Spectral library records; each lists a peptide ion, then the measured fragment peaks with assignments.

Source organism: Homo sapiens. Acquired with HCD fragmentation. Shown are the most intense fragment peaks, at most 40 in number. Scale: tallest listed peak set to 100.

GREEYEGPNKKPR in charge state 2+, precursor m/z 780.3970
(110.07;3),
(129.10;9),
(157.11;6) y1-H2O,
(175.12;11) y1,
(195.03;3),
(197.10;7) b2-NH3,
(214.13;8) b2,
(232.14;16),
(272.17;15) y2,
(343.17;3) b3,
(383.21;4),
(394.12;3),
(400.26;6) y3,
(472.21;18) b4,
(488.23;6),
(556.23;3),
(635.28;3) b5,
(644.82;9) b11++,
(665.31;3),
(679.37;3),
(730.86;3),
(750.38;15),
(754.36;2),
(759.39;2),
(762.38;2),
(762.88;16),
(763.38;37),
(764.31;34) b6,
(770.89;3),
(771.39;31) p-H2O++,
(771.88;100) p-NH3++,
(785.42;7),
(786.42;7),
(796.48;38) y7,
(1088.59;13) y9,
(1160.53;6) b10,
(1217.63;3) y10,
(1288.63;10) b11,
(1346.67;9) y11,
(1403.68;3)
Estimated probability: 99%

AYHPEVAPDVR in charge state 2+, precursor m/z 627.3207
(110.07;100) Imm-H,
(112.08;2),
(115.09;2),
(129.10;7),
(136.08;5) Imm-Y,
(138.07;2),
(142.10;2),
(158.09;2) y1-NH3,
(166.06;1),
(175.12;15) y1,
(199.11;4) int(PE-CO),
(207.11;4) a2,
(213.09;4) int(PD),
(215.14;2),
(221.13;1),
(227.10;9) int(PE),
(235.12;7) int(HP),
(244.17;6),
(257.16;4) y2-NH3,
(272.16;4),
(274.19;75) y2,
(301.13;3) int(YH),
(312.16;2) int(PDV),
(326.17;6) int(PEV),
(328.18;6),
(329.13;2),
(346.15;3),
(354.16;26) b3-H2O,
(372.17;26) b3,
(397.21;5) int(PEVA),
(469.24;6) y4-NH3,
(486.27;3) y4,
(557.31;5) y5,
(609.29;2) int(PEVAPD),
(656.38;9) y6,
(728.34;3),
(746.35;2),
(785.42;6) y7,
(882.47;50) y8,
(981.46;2)
Estimated probability: 99%